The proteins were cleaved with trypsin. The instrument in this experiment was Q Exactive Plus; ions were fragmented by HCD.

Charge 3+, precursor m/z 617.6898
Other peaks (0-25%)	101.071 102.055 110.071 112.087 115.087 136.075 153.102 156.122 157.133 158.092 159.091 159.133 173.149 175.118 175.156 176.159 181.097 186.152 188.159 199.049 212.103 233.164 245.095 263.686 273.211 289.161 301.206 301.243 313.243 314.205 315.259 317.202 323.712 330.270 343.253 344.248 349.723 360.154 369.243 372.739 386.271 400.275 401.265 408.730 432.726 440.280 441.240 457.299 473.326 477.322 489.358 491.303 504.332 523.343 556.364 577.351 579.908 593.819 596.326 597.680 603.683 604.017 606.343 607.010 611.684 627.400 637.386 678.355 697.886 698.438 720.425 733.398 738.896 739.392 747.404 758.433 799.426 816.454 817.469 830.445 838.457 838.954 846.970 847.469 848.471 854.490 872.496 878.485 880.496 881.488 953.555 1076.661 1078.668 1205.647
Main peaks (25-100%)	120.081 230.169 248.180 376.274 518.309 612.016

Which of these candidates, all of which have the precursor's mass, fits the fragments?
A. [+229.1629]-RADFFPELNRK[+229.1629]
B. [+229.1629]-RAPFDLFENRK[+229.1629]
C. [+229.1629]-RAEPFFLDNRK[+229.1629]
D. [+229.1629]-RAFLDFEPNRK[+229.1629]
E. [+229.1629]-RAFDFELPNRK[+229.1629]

It's B: [+229.1629]-RAPFDLFENRK[+229.1629].

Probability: 0.95
Assigned peaks: imm. E = 102.055, imm. R-NH3 = 112.087, imm. F = 120.081, cleaved tag = 230.169, y3^2 = 323.712, int PFD = 360.154, y1 = 376.274, b1 = 386.271, b5^2 = 408.730, b2-NH3 = 440.280, y6^2 = 518.309, parent-H2O^3 = 611.684, parent-NH3^3 = 612.016, y9^2 = 697.886, y10^2 = 733.398, y4-NH3 = 758.433, b5-NH3 = 799.426, b5 = 816.454, b8 = 1205.647